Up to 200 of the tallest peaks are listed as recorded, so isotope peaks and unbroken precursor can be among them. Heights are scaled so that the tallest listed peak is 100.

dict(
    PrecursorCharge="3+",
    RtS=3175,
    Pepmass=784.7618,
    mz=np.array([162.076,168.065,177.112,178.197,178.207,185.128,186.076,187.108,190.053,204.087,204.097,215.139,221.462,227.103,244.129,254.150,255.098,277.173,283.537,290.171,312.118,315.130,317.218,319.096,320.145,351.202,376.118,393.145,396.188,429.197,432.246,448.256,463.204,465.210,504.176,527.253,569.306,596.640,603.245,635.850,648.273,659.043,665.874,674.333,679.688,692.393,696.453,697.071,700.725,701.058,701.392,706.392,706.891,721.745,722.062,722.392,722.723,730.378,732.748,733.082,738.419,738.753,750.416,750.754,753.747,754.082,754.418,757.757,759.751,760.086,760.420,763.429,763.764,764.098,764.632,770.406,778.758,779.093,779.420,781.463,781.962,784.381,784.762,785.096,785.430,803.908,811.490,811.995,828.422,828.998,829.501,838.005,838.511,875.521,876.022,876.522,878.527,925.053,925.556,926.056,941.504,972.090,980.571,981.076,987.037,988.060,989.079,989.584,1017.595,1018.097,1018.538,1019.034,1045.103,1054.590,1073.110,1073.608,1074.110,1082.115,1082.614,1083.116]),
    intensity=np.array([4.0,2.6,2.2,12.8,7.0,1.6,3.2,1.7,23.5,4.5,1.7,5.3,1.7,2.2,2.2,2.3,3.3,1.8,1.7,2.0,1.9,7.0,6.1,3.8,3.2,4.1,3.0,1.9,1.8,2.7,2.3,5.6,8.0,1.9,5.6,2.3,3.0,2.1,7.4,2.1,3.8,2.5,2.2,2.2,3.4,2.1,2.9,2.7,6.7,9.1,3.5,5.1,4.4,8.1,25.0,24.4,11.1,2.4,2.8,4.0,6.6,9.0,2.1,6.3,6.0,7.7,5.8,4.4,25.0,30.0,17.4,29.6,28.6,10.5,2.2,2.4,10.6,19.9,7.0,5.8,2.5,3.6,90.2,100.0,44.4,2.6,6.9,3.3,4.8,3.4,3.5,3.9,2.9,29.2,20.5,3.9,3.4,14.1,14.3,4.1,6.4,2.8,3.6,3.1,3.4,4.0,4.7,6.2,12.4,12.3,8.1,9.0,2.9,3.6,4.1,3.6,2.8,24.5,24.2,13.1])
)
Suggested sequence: (ac)-M(ox)EGQVGAGKRILILATSHDKLG
Confidence: 99%
Other possibilities: nothing close
Modifications: acetylation on the N-terminus and oxidation on M1
Molecular formula: C101H174N30O32S
Monoisotopic mass: 2351.2631 Da
Explained intensity: 64%
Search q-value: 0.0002
Protein: DJ-1/PfpI domain-containing protein (LOC112288629, A9RPR5)
Protein positions: 1-22
Taxon: Physcomitrium patens
Precursor neutral mass: 2351.264 Da
Stretches of unproven order: G6-A7, G8-L12, A15-S17, K20-G22
Peak identities:
185.13	internal LA
190.05	b1
244.13	internal DK
255.10	b2-CH4SO
312.12	b3-CH4SO
315.13	internal EGQ
317.22	y3
319.10	b2
376.12	b3
432.25	y4
504.18	b4
569.31	y5
603.25	b5
706.39	b13(2+)
706.89	b13(2+)+i
721.75	y21(3+)
763.43	precursor-CH4SO(3+)
763.76	precursor-CH4SO(3+)+i
764.10	precursor-CH4SO(3+)+2i
778.76	precursor-H2O(3+)
779.09	precursor-NH3(3+)
784.76	precursor(3+)
785.10	precursor(3+)+i
785.43	precursor(3+)+2i
811.49	y15(2+)
812.00	y15(2+)+i
828.42	y8
838.01	y16-H2O(2+)
838.51	y16-H2O(2+)+i
875.52	y17(2+)
876.02	y17(2+)+i
876.52	y17(2+)+2i
925.05	y18(2+)
925.56	y18(2+)+i
926.06	y18(2+)+2i
941.50	y9
980.57	y19-NH3(2+)
981.08	y19-NH3(2+)+i
989.08	y19(2+)
989.58	y19(2+)+i
1017.60	y20(2+)
1018.10	y20(2+)+i
1018.54	b19(2+)
1019.03	b19(2+)+i
1054.59	y10
1073.11	y21-H2O(2+)
1073.61	y21-H2O(2+)+i
1074.11	y21-H2O(2+)+2i
1082.12	y21(2+)
1082.61	y21(2+)+i
1083.12	y21(2+)+2i

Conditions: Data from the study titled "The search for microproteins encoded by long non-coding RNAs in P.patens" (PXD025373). This one is from Physcomitrium patens. Protease digestion: not performed. Mass spectrometer: Q Exactive HF. Fragmentation method: HCD.